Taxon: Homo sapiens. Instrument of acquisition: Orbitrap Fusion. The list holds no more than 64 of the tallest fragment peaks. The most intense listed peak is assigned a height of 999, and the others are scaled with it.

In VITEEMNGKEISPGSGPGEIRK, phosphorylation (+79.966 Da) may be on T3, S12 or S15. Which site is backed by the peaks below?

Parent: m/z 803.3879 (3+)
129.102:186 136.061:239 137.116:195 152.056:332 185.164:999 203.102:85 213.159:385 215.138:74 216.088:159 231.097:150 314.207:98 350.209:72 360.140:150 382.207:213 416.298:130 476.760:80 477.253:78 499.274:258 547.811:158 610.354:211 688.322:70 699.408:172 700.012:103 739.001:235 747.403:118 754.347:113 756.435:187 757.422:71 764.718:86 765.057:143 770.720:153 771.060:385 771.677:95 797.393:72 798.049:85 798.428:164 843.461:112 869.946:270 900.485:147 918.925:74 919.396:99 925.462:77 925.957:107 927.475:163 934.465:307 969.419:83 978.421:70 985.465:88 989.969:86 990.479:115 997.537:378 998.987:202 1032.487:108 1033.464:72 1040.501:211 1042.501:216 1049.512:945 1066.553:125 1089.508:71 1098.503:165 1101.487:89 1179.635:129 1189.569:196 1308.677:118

ion(s): y10 2+ at 499.274, y9 at 900.485 and y10 at 997.537 | fits: S12 | does not fit: S15. The fragment evidence, b3 at 314.207 and y17 2+ at 918.925, agrees with S12 but not with T3. The location is S12: VITEEMNGKEIS[Phospho]PGSGPGEIRK.

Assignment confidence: firm, 99%
Ions assigned: 129.102 is y1-H2O, 185.164 is a2, 203.102 is int TE-CO, 213.159 is b2, 215.138 is int IT, 231.097 is int TE, 314.207 is b3, 350.209 is y6 2+, 360.140 is int TEE, 416.298 is y3, 499.274 is y10 2+, 699.408 is y6, 747.403 is y15-H3PO4 2+, 756.435 is y7, 770.720 is prec-H3PO4 3+, 771.060 is prec-H3PO4 3+ isotope, 797.393 is prec-H2O 3+, 843.461 is y8, 869.946 is y17-H3PO4 2+, 900.485 is y9, 918.925 is y17 2+, 934.465 is y18-H3PO4 2+, 985.465 is b9-NH3, 997.537 is y10, 998.987 is y19-H3PO4 2+, 1049.512 is y20-H3PO4 2+, 1066.553 is y11-H3PO4, 1089.508 is y20-H2O 2+, 1098.503 is y20 2+, 1179.635 is y12-H3PO4, 1308.677 is y13-H3PO4